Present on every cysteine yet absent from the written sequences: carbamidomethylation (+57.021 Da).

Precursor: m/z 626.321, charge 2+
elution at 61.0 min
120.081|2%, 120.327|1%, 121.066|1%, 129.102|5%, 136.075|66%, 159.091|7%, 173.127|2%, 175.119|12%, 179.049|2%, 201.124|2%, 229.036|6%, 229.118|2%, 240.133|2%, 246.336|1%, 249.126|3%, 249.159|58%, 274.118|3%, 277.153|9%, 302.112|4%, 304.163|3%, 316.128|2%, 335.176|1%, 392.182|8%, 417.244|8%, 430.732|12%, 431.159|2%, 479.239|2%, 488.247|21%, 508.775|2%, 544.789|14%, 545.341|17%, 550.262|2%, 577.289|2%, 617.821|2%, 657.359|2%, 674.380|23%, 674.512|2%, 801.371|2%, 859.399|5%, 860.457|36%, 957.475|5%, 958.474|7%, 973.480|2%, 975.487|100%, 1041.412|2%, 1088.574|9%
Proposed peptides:
- YIDWEKLER	secure, 99%
Mods: none
Elemental formula: C58H86N14O17
Matched intensity: 90%
Bond coverage: 8 of 8
From protein: Protein kinase C beta type (PRKCB, P05771)
Taxon: Homo sapiens
Neutral mass: 1250.627 Da
Explained peaks: 175.119 -> y1 | 304.163 -> y2 | 417.244 -> y3 | 545.341 -> y4 | 674.380 -> y5 | 860.457 -> y6 | 430.732 -> y6^2 | 975.487 -> y7 | 488.247 -> y7^2 | 1088.574 -> y8 | 544.789 -> y8^2 | 277.153 -> b2 | 392.182 -> b3 | 657.359 -> y5-NH3 | 957.475 -> y7-H2O | 958.474 -> y7-NH3 | 479.239 -> y7-H2O^2 | 249.159 -> a2 | 201.124 -> internal-ID-CO | 229.118 -> internal-ID | 274.118 -> internal-DW-CO | 302.112 -> internal-DW | 316.128 -> internal-WE | 136.075 -> Y immonium | 159.091 -> W immonium

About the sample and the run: Taxon: Homo sapiens. Digestion enzyme: trypsin. Instrument: Orbitrap Eclipse, HCD.